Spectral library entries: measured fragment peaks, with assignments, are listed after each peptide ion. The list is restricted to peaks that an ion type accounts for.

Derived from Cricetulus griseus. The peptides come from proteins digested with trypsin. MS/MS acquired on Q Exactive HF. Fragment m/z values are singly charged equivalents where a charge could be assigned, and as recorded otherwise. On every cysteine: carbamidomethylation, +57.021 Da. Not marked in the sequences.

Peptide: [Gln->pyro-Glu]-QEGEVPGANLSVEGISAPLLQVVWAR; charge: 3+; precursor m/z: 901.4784
[159.112 11] <int. SV-CO>
[175.119 16] <y1>
[187.071 89] <int. EG>
[187.107 16] <int. SV>
[229.117 9] <int. EV>
[241.081 10] <b2>
[286.140 20] <int. GEV>
[340.161 20] <int. PGAN>
[399.148 10] <a4>
[427.144 41] <b4>
[432.232 13] <y3>
[453.242 18] <int. PGANL>
[531.302 11] <y4>
[630.378 10] <y5>
[758.427 15] <y6>
[871.518 11] <y7>
[1081.651 100] <y9>
[1152.694 19] <y10>
[1239.722 45] <y11>
[1409.822 31] <y13>
[1538.869 23] <y14>
[1637.914 9] <y15>
[1724.978 17] <y16>
Confidence in the match: 99%

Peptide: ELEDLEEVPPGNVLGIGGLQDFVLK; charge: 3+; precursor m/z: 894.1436
[147.112 13] <y1>
[228.134 7] <int. GIG>
[229.118 6] <int. DL>
[243.133 13] <b2>
[260.197 13] <y2>
[358.160 11] <int. LED>
[366.178 25] <int. PPGN>
[465.246 42] <int. PPGNV>
[469.192 13] <b4-H2O>
[487.202 13] <b4>
[506.333 9] <y4>
[582.279 13] <b5-H2O>
[600.285 11] <b5>
[749.423 16] <y6>
[858.370 8] <b7>
[919.522 30] <y8>
[957.445 24] <b8>
[976.544 67] <y9>
[1146.651 46] <y11>
[1259.740 11] <y12>
[1723.978 100] <y17>
Confidence in the match: 99%